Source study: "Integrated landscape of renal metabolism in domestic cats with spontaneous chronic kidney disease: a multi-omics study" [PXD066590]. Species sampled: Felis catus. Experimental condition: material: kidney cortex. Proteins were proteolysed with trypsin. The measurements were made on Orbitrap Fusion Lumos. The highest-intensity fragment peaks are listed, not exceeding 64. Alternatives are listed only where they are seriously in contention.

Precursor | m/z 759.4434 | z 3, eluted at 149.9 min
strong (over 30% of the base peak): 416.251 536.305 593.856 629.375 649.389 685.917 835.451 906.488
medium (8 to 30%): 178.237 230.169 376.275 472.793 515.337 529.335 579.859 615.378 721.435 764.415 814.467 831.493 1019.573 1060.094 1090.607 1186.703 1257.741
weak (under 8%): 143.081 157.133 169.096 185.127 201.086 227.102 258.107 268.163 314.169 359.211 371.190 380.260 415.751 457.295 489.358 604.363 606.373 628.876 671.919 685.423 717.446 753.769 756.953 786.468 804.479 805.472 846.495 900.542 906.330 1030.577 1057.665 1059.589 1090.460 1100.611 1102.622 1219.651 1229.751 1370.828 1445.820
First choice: (tmt)-EK(tmt)DILEAIAADLC(cam)K(tmt)
Assignment confidence: firm, 99%
Competing matches: -
Modifications: a TMT 6/10/11-plex tag on the N-terminus, a TMT 6/10/11-plex tag on K2, carbamidomethylation on C13 and a TMT 6/10/11-plex tag on K14
Chemical formula: C92[13C]12H177N20[15N]3O30S
Error: +0.8 ppm
Matched intensity: 83%
Taxon: Felis catus
Observed mass: 2275.308 Da
Order taken from the database: K2-D3
Assignments:
| m/z | ion |
|---|---|
| 143.08 | int(AA) |
| 157.13 | int(AI-CO) |
| 185.13 | int(AI) |
| 201.09 | int(EA) |
| 230.17 | whole tag |
| 258.11 | int(AAD) |
| 314.17 | int(LEA) |
| 359.21 | b1 |
| 371.19 | int(IAAD) |
| 376.28 | y1 |
| 416.25 | b3++ |
| 472.79 | b4++ |
| 529.34 | b5++ |
| 536.31 | y2 |
| 593.86 | b6++ |
| 629.38 | b7++ |
| 649.39 | y3 |
| 685.92 | b8++ |
| 721.44 | b9++ |
| 753.77 | p-NH3+++ |
| 756.95 | b10++ |
| 764.42 | y4 |
| 814.47 | b11++ |
| 831.49 | b3 |
| 835.45 | y5 |
| 906.49 | y6 |
| 1019.57 | y7 |
| 1057.67 | b5 |
| 1090.61 | y8 |
| 1186.70 | b6 |
| 1219.65 | y9 |
| 1229.75 | a7 |
| 1257.74 | b7 |
| 1370.83 | b8 |
| 1445.82 | y11 |